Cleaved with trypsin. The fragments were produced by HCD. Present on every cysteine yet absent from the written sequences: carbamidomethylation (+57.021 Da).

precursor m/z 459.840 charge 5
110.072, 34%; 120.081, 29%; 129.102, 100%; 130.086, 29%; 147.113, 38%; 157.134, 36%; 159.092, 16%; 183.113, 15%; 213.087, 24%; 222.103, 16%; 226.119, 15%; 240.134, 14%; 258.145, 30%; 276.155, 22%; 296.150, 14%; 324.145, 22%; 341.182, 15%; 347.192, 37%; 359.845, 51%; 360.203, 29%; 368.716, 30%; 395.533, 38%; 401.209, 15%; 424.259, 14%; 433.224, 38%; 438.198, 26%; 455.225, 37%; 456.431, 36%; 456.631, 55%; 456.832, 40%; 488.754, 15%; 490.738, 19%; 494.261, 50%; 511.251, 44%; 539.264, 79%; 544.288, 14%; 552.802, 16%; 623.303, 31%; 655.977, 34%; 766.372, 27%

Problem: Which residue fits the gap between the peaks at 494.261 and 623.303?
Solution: Subtraction gives 129.042, which matches the residue mass of glutamate (E) (129.043).

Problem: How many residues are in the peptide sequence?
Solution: It contains 19 residues.

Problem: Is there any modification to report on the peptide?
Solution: No.

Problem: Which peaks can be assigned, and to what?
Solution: y1 = 147.11, y2 = 276.16, y3 = 347.19, y4 = 494.26, y5 = 623.30, y7 2+ = 433.22, y8 2+ = 490.74, y9 2+ = 539.26, y9 3+ = 359.85, y13 2+ = 766.37, y13 3+ = 511.25, b8 2+ = 488.75, b9 2+ = 552.80, y1-H2O = 129.10, y1-NH3 = 130.09, y2-H2O = 258.15, b2-NH3 = 183.11, b4-NH3 = 424.26, b9-NH3 2+ = 544.29, precursor-NH3 5+ = 456.43, internal-PD = 213.09, internal-WH-CO = 296.15, internal-WH = 324.15, internal-PDK = 341.18, internal-PDKN = 455.23, Imm-H = 110.07, Imm-F = 120.08, Imm-W = 159.09, precursor-NH3 5+ 13C = 456.63, precursor-NH3 5+ 13C2 = 456.83

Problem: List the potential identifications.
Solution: KALQWHPDKNPDNKEFAEK, 90%

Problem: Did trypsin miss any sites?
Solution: Number missed: 3, directly after K1, K9 and K14.

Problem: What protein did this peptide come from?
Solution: DnaJ homolog subfamily B member 2 (DNAJB2, P25686), residues 26 to 44.